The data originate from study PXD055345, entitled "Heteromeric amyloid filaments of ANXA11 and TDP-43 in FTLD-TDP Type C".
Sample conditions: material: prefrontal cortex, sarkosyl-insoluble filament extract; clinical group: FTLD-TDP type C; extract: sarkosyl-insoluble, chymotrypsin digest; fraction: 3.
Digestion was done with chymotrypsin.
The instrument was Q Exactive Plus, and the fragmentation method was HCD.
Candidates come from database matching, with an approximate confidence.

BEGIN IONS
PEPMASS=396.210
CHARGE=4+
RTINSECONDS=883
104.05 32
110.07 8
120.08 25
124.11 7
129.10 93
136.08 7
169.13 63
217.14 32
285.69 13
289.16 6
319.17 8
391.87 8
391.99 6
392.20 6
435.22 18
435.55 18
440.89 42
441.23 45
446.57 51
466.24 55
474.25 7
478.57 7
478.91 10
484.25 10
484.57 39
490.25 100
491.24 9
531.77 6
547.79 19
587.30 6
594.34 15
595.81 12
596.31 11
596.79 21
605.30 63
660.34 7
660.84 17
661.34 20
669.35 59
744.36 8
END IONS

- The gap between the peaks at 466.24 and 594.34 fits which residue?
  A gap of 128.10 fits lysine (K), residue mass 128.09.

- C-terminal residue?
  Phenylalanine (F)

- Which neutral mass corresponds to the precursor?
  Computed: 1580.811 Da. Method: (m/z − 1.00728) × 4.

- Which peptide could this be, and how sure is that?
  {"LMKDRETNKSRGF": "confident, 99%"}

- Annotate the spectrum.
  490.25: y12 3+; 605.30: y10 2+; 669.35: y11 2+; 466.24: y4; 446.57: y11 3+; 104.05: immonium M; 217.14: a2; 120.08: immonium F; 596.79: y10-NH3 2+; 661.34: y11-NH3 2+ 13C; 547.79: y9 2+; 660.84: y11-NH3 2+; 594.34: y5; 660.34: y11-H2O 2+; 289.16: y5-NH3 2+

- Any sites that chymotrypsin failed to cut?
  n = 1; after L1.

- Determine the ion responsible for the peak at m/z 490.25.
  Peak m/z 490.25 -> y12 3+: the last 12 residues (MKDRETNKSRGF), charge 3+.

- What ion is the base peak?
  mz=490.25; ion=y12 3+; description=the last 12 residues (MKDRETNKSRGF), charge 3+